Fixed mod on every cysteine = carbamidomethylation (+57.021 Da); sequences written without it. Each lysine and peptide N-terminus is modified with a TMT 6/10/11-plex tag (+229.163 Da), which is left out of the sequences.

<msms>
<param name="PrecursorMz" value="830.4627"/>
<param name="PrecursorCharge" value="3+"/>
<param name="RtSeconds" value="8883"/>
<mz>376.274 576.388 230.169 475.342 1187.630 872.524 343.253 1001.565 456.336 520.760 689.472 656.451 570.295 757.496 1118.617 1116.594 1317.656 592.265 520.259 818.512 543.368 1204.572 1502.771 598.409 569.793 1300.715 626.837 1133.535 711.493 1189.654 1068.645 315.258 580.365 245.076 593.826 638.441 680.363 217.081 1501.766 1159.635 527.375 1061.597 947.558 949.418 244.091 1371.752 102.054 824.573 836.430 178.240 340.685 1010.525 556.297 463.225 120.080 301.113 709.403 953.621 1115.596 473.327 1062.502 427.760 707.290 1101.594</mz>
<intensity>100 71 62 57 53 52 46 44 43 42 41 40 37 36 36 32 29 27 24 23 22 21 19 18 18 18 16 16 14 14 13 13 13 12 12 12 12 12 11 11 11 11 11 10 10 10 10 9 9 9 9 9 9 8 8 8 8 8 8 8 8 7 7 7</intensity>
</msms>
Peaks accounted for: imm(E) = 102.054; int. TD = 217.081; whole tag = 230.169; int. NE = 244.091; int. DE = 245.076; int. GNE = 301.113; a1 = 315.258; b1 = 343.253; y1 = 376.274; b2 = 456.336; y2 = 475.342; b3 = 543.368; y3 = 576.388; b4-H2O = 638.441; b4 = 656.451; y4 = 689.472; b5 = 757.496; y5 = 818.512; b6 = 872.524; y6 = 947.558; b7 = 1001.565; y7 = 1061.597; y8-NH3 = 1101.594; b8 = 1116.594; y8 = 1118.617; a9 = 1159.635; b9 = 1187.630; y9 = 1189.654; b10 = 1300.715; b11 = 1371.752
Candidates:
1) LISLTDEN(deam)ALAGNEELTVK - 0.99
Chemical formula: C103[13C]8H187N23[15N]2O38; Calculated mass: 2488.3678 Da; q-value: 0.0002; Protein's organism: Felis catus; Precursor neutral mass: 2488.366 Da; Stretches of unproven order: none

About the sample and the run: Organism of origin: Felis catus. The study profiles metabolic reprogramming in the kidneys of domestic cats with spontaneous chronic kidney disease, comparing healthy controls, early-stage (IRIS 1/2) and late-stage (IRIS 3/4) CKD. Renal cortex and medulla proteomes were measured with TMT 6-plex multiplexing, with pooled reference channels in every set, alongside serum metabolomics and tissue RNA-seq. Recorded for this sample: material: kidney cortex. Peptides were produced with trypsin as the protease. The measurements were made on Orbitrap Fusion Lumos.